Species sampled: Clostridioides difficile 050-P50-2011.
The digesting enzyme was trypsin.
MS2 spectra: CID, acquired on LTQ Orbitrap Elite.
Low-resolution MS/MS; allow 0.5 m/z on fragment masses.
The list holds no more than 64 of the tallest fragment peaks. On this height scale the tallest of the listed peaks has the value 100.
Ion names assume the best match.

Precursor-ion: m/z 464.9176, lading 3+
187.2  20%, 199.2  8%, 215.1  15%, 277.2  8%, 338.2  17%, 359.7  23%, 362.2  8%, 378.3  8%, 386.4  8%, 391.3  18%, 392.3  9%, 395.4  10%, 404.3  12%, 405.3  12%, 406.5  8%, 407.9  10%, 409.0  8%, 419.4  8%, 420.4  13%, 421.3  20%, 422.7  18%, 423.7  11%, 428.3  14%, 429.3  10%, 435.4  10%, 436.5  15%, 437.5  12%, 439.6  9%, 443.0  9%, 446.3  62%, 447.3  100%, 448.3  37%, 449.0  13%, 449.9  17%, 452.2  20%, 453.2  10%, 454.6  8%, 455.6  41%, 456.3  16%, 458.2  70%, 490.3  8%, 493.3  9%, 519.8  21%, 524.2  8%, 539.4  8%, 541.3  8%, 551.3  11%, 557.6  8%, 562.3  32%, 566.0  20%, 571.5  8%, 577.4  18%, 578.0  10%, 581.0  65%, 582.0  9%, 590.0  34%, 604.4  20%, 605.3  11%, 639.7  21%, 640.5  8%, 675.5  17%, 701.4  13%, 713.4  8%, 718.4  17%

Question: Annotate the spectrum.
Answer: 391.3 y3 +DEK, 490.3 y4 +V, 604.4 y6 +GG, 718.4 y7 +N, 359.7 y7²⁺, 590.0 y11²⁺, 215.1 b2 +TL, 562.3 b5 +LYA, 675.5 b6 +I, 338.2 b6²⁺, 395.4 b7²⁺ +N, 524.2 y10-H2O²⁺, 581.0 y11-H2O²⁺, 187.2 a2

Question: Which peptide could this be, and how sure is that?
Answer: TLLYAINGGVDEK
Posterior probability: 0.98
Alternatives: none in contention